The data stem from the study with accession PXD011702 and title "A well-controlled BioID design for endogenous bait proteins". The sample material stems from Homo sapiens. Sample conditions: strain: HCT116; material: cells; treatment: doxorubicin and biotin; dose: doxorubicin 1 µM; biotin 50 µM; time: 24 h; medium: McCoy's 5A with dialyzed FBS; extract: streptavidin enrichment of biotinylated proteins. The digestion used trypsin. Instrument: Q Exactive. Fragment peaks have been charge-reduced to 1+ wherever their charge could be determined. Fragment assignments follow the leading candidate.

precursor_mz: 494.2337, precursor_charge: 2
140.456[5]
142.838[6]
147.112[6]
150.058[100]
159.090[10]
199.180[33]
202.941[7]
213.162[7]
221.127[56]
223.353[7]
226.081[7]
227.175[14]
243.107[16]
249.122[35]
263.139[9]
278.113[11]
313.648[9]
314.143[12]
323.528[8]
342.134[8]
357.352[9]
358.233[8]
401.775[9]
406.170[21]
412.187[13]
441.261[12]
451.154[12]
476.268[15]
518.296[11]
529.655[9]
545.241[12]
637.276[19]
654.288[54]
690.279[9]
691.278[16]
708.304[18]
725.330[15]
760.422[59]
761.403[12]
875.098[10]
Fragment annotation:
m/z 150.058: y1
m/z 221.127: a2
m/z 243.107: internal-NQ
m/z 249.122: b2
m/z 263.139: y2
m/z 278.113: internal-YN
m/z 314.143: internal-NQA
m/z 406.170: internal-YNQ
m/z 412.187: b3
m/z 654.288: b5
m/z 708.304: b6-NH3
m/z 725.330: b6
ID: TFYNQAIM, probability 0.95
Modifications: none | Monoisotopic mass: 986.4532 Da | Matched intensity: 51% | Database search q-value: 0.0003 | Species: Homo sapiens | Measured neutral mass: 986.453 Da | Peptide ends: one end was not made by the enzyme | Order taken from the database: T1-F2, N4-Q5